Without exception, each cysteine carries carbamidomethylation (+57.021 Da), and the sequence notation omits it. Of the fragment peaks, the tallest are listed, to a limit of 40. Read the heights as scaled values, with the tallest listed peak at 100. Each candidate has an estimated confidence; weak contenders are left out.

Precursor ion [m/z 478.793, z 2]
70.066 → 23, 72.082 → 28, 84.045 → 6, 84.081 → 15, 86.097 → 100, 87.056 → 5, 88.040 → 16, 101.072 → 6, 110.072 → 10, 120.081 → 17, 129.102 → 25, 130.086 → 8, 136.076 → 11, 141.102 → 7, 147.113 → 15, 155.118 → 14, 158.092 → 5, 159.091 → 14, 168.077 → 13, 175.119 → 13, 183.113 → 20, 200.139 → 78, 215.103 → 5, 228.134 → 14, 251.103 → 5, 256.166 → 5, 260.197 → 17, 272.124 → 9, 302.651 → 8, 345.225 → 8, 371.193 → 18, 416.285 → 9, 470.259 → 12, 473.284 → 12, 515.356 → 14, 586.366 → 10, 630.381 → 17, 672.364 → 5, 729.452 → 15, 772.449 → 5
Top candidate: NLVDVGVIK
Certainty: very high, 99%
Mods: none
Chemical formula: C43H77N11O13
Calculated mass: 955.5702 Da
Share of listed intensity explained: 65%
Backbone bonds with an ion: 6 of 8
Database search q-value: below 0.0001
Source protein: Methionine aminopeptidase 2 (EmuJ_000820900, A0A068YEH4)
Organism: Echinococcus multilocularis
Stretches of unproven order: N1-L2, G6-V7
Peak identities:
147.113: y1 +K
260.197: y2 +I
416.285: y4 +GV
515.356: y5 +V
630.381: y6 +D
729.452: y7 +V
228.134: b2 +NL
129.102: y1-H2O
130.086: y1-NH3
87.056: a1
200.139: a2
215.103: internal VD
256.166: internal VGV
272.124: internal DVG
371.193: internal VDVG
72.082: imm V
84.081: imm K-NH3
86.097: imm L/I
88.040: imm D
Probably co-isolated: QGWIQLGR, charge 2, m/z 479.27; its peaks: y1 175.119, y3 345.225, y4 473.284, y5 586.366, y6 772.449

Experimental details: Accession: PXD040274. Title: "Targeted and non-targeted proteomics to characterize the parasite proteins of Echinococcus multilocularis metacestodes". The sample under study is from Echinococcus multilocularis. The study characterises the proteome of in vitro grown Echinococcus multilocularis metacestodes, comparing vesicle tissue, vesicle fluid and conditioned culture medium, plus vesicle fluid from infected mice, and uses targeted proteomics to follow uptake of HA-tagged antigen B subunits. Experimental condition: material: metacestode vesicle tissue; method: nanoLC C18, Q Exactive, data-dependent label-free. The sample was digested using trypsin. Ions fragmented via HCD.